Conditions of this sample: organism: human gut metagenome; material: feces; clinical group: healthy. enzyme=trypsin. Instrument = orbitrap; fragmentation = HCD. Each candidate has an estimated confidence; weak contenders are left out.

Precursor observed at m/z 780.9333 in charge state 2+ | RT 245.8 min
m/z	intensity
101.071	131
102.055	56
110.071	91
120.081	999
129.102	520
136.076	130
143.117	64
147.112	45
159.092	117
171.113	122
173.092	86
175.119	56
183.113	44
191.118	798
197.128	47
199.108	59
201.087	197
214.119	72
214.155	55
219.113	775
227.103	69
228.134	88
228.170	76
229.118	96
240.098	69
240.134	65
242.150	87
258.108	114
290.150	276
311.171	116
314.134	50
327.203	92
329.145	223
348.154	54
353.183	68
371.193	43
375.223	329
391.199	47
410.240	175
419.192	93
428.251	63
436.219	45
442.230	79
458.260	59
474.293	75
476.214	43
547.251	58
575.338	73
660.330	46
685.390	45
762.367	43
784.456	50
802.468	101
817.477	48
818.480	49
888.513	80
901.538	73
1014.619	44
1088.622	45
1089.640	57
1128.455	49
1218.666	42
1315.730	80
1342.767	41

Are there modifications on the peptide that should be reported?
No.

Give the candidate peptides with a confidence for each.
#1 AFAEQLVNLTVKEV: very strong, 99%

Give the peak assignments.
375.223 = y3 | 474.293 = y4 | 575.338 = y5 | 802.468 = y7 | 901.538 = y8 | 1014.619 = y9 | 1342.767 = y12 | 219.113 = b2 | 290.150 = b3 | 419.192 = b4 | 547.251 = b5 | 660.330 = b6 | 229.118 = y2-H2O | 784.456 = y7-H2O | 191.118 = a2 | 391.199 = a4 | 173.092 = internal-AE-CO | 201.087 = internal-AE | 214.119 = internal-VN | 214.155 = internal-QL-CO | 228.134 = internal-NL | 228.170 = internal-VK | 240.098 = internal-EQ-H2O | 242.150 = internal-QL | 258.108 = internal-EQ | 327.203 = internal-LVN | 329.145 = internal-AEQ | 348.154 = internal-FAE | 353.183 = internal-EQL-H2O | 371.193 = internal-EQL | 428.251 = internal-VNLT | 442.230 = internal-AEQL | 458.260 = internal-TVKE | 476.214 = internal-FAEQ | 101.071 = Q immonium | 102.055 = E immonium | 120.081 = F immonium

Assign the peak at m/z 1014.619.
The ion y9 gives the peak at m/z 1014.619; it corresponds to the last 9 residues (LVNLTVKEV), charge 1+.

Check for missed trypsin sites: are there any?
1, namely after K12.

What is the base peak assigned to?
The annotation at m/z 120.081 is F immonium, which stands for the immonium ion of phenylalanine.